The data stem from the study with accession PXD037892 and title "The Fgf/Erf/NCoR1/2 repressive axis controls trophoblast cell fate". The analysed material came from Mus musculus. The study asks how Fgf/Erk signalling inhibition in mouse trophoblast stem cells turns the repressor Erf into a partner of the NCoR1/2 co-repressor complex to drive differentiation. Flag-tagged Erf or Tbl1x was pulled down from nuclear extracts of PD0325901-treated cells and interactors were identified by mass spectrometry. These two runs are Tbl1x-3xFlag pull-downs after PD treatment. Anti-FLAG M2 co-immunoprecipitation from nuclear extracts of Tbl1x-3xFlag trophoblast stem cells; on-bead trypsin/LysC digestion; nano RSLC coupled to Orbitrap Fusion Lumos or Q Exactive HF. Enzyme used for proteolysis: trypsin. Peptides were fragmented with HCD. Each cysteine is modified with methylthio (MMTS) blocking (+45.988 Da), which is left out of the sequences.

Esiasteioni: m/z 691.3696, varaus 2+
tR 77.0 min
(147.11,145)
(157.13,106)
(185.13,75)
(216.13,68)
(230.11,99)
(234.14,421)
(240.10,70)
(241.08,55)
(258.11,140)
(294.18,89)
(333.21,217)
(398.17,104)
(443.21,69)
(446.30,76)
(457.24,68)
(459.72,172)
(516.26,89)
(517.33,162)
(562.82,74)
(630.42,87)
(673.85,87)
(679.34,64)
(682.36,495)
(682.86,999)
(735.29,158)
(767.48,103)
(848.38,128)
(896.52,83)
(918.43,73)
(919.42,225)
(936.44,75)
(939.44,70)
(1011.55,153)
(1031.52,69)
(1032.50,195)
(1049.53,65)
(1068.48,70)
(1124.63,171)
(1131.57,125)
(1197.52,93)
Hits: {"QELDEHIAIVSK": "99%"}
Molecular formula: C60H100N16O21
Error: -0.2 ppm
Explained intensity: 88%
Bonds covered: 10 of 11
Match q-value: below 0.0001
Observed mass: 1380.725 Da
Stretches of unproven order: Q1-E2
Ions assigned: y1 at 147.11, y2 at 234.14, y3 at 333.21, y4 at 446.30, y5 at 517.33, y6 at 630.42, y7 at 767.48, y8 at 896.52, y9 at 1011.55, y10 at 1124.63, y10²⁺ at 562.82, b2 at 258.11, b8 at 936.44, b9 at 1049.53, y2-H2O at 216.13, b2-H2O at 240.10, b2-NH3 at 241.08, b6-NH3 at 735.29, b7-NH3 at 848.38, b8-H2O at 918.43, b8-NH3 at 919.42, b8-H2O²⁺ at 459.72, b9-H2O at 1031.52, b9-NH3 at 1032.50, b9-H2O²⁺ at 516.26, b10-NH3 at 1131.57, a2 at 230.11, precursor-H2O²⁺ at 682.36, precursor-NH3²⁺ at 682.86, int. IA-CO at 157.13, int. IA at 185.13